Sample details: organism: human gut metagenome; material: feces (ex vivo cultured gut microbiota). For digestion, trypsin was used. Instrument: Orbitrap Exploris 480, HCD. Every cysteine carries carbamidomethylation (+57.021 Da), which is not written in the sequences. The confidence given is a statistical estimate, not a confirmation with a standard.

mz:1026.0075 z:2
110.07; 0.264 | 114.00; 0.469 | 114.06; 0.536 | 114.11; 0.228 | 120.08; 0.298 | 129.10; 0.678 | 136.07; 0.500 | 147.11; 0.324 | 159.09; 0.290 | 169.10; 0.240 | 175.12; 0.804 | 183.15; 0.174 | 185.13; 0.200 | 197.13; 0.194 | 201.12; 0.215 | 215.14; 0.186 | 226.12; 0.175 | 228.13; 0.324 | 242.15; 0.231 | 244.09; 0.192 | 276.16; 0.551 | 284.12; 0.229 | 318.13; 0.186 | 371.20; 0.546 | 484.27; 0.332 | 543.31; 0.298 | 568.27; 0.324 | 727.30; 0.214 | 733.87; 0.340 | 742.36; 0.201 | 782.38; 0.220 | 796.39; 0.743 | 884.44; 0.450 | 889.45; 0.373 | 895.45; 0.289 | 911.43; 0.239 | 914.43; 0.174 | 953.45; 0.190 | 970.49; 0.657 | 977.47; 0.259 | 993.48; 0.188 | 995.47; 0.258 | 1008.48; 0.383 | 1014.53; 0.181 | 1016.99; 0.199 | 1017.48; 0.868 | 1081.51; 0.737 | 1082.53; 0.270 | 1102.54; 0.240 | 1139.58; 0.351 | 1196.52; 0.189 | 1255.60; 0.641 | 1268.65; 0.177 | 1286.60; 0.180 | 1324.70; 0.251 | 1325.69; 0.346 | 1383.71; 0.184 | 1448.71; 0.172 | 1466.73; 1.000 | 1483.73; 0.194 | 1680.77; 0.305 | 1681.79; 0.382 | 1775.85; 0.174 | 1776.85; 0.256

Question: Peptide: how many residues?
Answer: It contains 17 residues.

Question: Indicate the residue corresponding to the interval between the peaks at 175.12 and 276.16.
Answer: A difference of 101.04 is observed; it matches threonine (T), residue mass 101.05.

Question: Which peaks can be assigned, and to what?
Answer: y1 = 175.12, y2 = 276.16, y4 = 568.27, y6 = 796.39, y7 = 911.43, y9 = 1081.51, y10 = 1196.52, y14 = 1680.77, b3 = 371.20, b6 = 742.36, b8 = 970.49, b11 = 1255.60, b13 = 1483.73, b15 = 1775.85, b8-17 = 953.45, precursor-18(2+) = 1016.99, precursor-17(2+) = 1017.48, immonium Y = 136.07, b15 iso1 = 1776.85

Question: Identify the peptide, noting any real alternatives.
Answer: RVDLEELDVADVEYETR 0.90

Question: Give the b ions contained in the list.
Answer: b3, b6, b8, b11, b13 and b15.

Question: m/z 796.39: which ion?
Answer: At m/z 796.39: y6, corresponding to the last 6 residues (VEYETR), charge 1+.

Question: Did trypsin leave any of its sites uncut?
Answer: After R1; 1 in total.

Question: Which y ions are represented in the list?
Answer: y1, y2, y4, y6, y7, y9, y10 and y14.